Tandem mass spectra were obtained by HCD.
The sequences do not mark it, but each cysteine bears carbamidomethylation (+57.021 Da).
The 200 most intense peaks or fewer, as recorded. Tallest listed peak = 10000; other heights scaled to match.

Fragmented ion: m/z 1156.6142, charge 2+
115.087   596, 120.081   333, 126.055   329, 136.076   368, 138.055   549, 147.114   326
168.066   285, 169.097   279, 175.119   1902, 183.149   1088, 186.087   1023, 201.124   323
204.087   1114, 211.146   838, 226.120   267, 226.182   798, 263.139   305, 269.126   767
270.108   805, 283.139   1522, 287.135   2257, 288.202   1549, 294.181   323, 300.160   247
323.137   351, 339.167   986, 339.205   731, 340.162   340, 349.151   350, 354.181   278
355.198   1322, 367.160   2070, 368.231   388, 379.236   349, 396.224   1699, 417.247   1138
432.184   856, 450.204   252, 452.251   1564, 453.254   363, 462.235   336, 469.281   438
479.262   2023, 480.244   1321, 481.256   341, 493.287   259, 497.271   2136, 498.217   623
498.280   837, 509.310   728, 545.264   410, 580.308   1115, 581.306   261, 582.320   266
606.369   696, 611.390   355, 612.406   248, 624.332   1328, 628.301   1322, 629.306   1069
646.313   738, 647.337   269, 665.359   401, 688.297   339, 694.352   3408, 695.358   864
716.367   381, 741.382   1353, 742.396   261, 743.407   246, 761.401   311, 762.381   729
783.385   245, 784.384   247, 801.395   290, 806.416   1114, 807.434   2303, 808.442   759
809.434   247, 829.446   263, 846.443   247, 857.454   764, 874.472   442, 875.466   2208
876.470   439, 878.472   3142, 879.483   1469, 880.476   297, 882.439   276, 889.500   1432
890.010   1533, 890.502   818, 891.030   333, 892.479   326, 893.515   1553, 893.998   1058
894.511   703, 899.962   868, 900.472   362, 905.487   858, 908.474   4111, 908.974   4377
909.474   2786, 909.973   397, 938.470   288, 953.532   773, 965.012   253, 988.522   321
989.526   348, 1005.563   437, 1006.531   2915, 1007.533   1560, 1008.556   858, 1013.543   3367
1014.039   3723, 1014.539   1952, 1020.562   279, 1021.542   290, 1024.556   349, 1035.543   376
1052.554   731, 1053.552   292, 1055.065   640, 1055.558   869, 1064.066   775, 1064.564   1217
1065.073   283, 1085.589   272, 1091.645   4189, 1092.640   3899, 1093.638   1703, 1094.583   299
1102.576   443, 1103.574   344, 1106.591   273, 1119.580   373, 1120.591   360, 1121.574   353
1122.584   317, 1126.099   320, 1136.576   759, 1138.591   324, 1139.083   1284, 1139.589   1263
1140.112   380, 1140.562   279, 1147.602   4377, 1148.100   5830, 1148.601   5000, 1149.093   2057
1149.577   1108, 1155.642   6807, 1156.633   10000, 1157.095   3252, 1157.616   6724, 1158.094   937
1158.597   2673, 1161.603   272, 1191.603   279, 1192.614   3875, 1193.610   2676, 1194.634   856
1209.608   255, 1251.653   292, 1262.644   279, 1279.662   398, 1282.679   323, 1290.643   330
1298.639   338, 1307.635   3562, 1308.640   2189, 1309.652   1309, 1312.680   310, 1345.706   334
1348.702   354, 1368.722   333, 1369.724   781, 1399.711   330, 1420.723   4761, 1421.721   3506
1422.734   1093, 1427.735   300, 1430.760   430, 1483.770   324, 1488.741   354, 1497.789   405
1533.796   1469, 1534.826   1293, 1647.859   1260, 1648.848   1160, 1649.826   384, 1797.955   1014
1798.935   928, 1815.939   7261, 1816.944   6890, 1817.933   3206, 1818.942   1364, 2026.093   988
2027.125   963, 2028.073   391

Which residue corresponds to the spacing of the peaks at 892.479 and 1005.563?
The two peaks differ by 113.084; this matches leucine or isoleucine (L/I), residue mass 113.084.

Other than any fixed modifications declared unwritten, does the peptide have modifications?
No modifications to list.

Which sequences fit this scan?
{"QGTPLPANILDWQALNYEIR": "99%"}

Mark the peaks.
136.076: immonium Y, 169.097: int PA, 175.119: y1, 183.149: int PL-CO, 186.087: b2, 211.146: int PL, 269.126: b3-H2O, 270.108: b3-NH3, 283.139: int PAN, 287.135: b3, 288.202: y2, 367.160: b4-NH3, 379.236: int PLPA, 396.224: int LPAN, 417.247: y3, 462.235: int ALNY, 479.262: b5-H2O, 480.244: b5-NH3, 497.271: b5, 509.310: int PANIL, 580.308: y4, 581.306: y4 isotope, 624.332: int PANILD, 665.359: b7, 694.352: y5, 695.358: y5 isotope, 761.401: b8-H2O, 762.381: b8-NH3, 807.434: y6, 808.442: y6 isotope, 874.472: b9-H2O, 875.466: b9-NH3, 876.470: b9-NH3 isotope, 878.472: y7, 879.483: y7 isotope, 892.479: b9, 899.962: y15-NH3²⁺, 900.472: y15-NH3²⁺ isotope, 908.474: y15²⁺, 908.974: y15²⁺ isotope, 909.474: y15²⁺ 2nd isotope, 909.973: y15²⁺ 3rd isotope, 965.012: y16²⁺, 988.522: y8-H2O, 989.526: y8-H2O isotope, 1005.563: b10, 1006.531: y8, 1007.533: y8 isotope, 1013.543: y17²⁺, 1014.039: y17²⁺ isotope, 1014.539: y17²⁺ 2nd isotope, 1055.065: y18-H2O²⁺, 1055.558: y18-H2O²⁺ isotope, 1064.066: y18²⁺, 1064.564: y18²⁺ isotope, 1065.073: y18²⁺ 2nd isotope, 1147.602: precursor-H2O²⁺, 1148.100: precursor-H2O²⁺ isotope, 1148.601: precursor-H2O²⁺ 2nd isotope, 1149.093: precursor-H2O²⁺ 3rd isotope, 1192.614: y9, 1193.610: y9 isotope, 1307.635: y10, 1308.640: y10 isotope, 1309.652: y10 2nd isotope, 1420.723: y11, 1421.721: y11 isotope, 1422.734: y11 2nd isotope, 1488.741: b14-NH3, 1533.796: y12, 1647.859: y13, 1648.848: y13 isotope, 1815.939: y15, 1816.944: y15 isotope, 1817.933: y15 2nd isotope, 1818.942: y15 3rd isotope, 2026.093: y17

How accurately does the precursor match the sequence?
The calculated m/z equals 1156.6053; accordingly, the error equals +7.7 ppm.